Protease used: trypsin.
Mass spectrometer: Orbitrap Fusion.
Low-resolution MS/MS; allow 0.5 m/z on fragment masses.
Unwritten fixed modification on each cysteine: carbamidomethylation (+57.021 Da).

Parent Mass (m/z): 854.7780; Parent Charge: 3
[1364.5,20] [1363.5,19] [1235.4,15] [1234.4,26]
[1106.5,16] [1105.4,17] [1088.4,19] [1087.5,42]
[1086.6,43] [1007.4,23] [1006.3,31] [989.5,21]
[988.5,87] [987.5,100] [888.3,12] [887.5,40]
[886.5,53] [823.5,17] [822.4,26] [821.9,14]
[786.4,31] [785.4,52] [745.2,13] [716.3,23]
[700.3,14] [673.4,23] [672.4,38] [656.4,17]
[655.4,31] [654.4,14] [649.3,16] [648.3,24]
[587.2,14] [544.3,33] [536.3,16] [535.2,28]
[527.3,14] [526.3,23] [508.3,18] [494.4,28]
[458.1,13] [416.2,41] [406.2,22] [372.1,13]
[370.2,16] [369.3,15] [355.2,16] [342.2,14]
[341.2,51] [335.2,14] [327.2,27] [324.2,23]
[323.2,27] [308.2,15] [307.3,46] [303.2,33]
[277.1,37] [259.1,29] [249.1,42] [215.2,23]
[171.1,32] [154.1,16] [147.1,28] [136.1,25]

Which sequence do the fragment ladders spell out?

The precursor m/z of 854.7780 at charge 3+ translates to a neutral mass of 2561.312 Da.

Beginning at water plus a proton (19.018), read the y ions from the C-terminus:
y1 147.1: +128.1 = K/Q
y? 303.2: +156.1 = a mass that would fit R, or G + V
y? 416.2: +113.0 = L/I
y? 544.3: +128.1 = K/Q
y? 672.4: +128.1 = K/Q
y? 785.4: +113.0 = L/I
y? 886.5: +101.1 = T
y? 987.5: +101.0 = T
y? 1086.6: +99.1 = V
The last y ion falls 1475.7 short of MH+, which corresponds to a gap, not read here

b series (read from the N-terminus; start 1.007, a proton):
b2 277.1: +276.1 = a mass that would fit E + F, or E + M(+15.99), or L/I + Y
b3 406.2: +129.1 = E
b4 535.2: +129.0 = E
b5 648.3: +113.1 = L/I
b? 1006.3: +358.0 = a gap, not read here
b? 1105.4: +99.1 = V
b? 1234.4: +129.0 = E
b? 1363.5: +129.1 = E

The complement of y 1086.6 lies 113.2 from b 1363.5: L/I

These singly charged ions give only part of the sequence: <276.1>EEL<358.0>VEELVTTL(K/Q)(K/Q)L<156.1>(K/Q). Leu and Ile weigh the same, so both are written L.

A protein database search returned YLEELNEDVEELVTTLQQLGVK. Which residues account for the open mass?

YL accounts for the 276.1 gap (calc. 276.147).
NED accounts for the 358.0 gap (calc. 358.112).
GV accounts for the 156.1 gap (calc. 156.090).
Peptide mass: 2561.311 Da (calculated).

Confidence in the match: near certain
Peak identities: imm(Y) = 136.1, y1 = 147.1, a2 = 249.1, b2-H2O = 259.1, b2 = 277.1, y3 = 303.2, b3 = 406.2, y4 = 416.2, y9²⁺ = 494.4, y5-H2O = 526.3, b4 = 535.2, y5 = 544.3, b5 = 648.3, y6-H2O = 654.4, y6-NH3 = 655.4, y6-NH3 M+1 = 656.4, y6 = 672.4, b6-NH3 = 745.2, y7 = 785.4, y7 M+1 = 786.4, y8 = 886.5, y9 = 987.5, b8 = 1006.3, b8 M+1 = 1007.4, y10 = 1086.6, b9 = 1105.4, b10 = 1234.4, b10 M+1 = 1235.4, b11 = 1363.5